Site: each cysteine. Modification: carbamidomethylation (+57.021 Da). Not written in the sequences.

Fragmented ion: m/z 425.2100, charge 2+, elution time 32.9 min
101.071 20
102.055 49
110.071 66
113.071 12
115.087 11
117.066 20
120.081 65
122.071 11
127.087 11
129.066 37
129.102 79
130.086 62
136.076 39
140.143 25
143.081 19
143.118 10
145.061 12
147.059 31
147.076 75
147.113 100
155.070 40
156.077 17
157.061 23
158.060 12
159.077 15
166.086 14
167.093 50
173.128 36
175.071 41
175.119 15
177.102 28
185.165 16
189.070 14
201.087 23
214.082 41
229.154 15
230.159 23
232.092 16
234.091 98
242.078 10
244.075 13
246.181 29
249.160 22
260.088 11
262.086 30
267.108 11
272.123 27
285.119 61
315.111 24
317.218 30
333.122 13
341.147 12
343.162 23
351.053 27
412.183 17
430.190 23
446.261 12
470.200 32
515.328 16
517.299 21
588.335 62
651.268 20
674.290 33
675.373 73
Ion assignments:
ion	m/z
y1 +K	147.11
y2 +V	246.18
y3 +A	317.22
y4 +E	446.26
y5 +A	517.30
y6 +A	588.34
y7 +S	675.37
b2 +[Carbamyl]-MS	262.09
b3 +A	333.12
y1-H2O	129.10
y1-NH3	130.09
y2-NH3	229.15
b2-H2O	244.08
b3-H2O	315.11
a1	147.06
a2	234.09
internal AAE	272.12
internal AAEA	343.16
imm(E)	102.06
Assignment: [Carbamyl]-MSAAEAVK - high
Modified residues: carbamylation on the N-terminus | Chemical formula: C34H60N10O13S | Calculated mass: 848.4062 Da | Bond coverage: 7 of 7 | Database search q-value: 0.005 | Order taken from the database: none

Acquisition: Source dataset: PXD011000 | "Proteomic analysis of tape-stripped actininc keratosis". The sample was obtained from Homo sapiens. Sample details: material: skin stratum corneum (tape strip); clinical group: actinic keratosis lesion. Proteolysis: trypsin. Fragment spectra were generated by HCD and measured on Q Exactive.